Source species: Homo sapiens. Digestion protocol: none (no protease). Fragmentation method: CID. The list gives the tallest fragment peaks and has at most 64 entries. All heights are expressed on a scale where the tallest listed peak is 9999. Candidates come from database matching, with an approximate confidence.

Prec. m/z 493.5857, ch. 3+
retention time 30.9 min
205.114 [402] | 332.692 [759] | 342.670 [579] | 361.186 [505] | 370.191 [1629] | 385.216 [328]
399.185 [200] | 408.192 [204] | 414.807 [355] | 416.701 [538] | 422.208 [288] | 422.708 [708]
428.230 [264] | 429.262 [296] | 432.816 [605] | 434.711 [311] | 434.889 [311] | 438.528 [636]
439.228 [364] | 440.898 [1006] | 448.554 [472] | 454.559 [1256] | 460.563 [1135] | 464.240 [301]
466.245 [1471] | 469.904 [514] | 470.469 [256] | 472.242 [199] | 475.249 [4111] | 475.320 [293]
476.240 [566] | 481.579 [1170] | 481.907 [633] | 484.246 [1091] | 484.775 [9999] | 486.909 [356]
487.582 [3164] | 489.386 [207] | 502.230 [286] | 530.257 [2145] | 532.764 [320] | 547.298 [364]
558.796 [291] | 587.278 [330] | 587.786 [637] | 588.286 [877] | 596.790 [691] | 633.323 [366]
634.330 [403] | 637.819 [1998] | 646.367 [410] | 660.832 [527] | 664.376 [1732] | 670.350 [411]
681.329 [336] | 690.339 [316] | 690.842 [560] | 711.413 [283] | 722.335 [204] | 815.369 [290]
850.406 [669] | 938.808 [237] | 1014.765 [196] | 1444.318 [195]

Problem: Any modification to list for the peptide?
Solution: No modification to report.

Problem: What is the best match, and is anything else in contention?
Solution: ASKQDGPMPKPHSV [0.99]

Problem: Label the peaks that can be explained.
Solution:
- 205.114: y2
- 439.228: y4
- 664.376: y6
- 332.692: y6 2+
- 475.249: y9 2+
- 532.764: y10 2+
- 596.790: y11 2+
- 660.832: y12 2+
- 440.898: y12 3+
- 469.904: y13 3+
- 530.257: b5
- 587.278: b6
- 342.670: b7 2+
- 815.369: b8
- 408.192: b8 2+
- 637.819: b12 2+
- 681.329: b13 2+
- 646.367: y6-H2O
- 466.245: y9-H2O 2+
- 587.786: y11-H2O 2+
- 588.286: y11-NH3 2+
- 399.185: b8-H2O 2+
- 487.582: p-H2O 3+
- 547.298: int(PKPHS)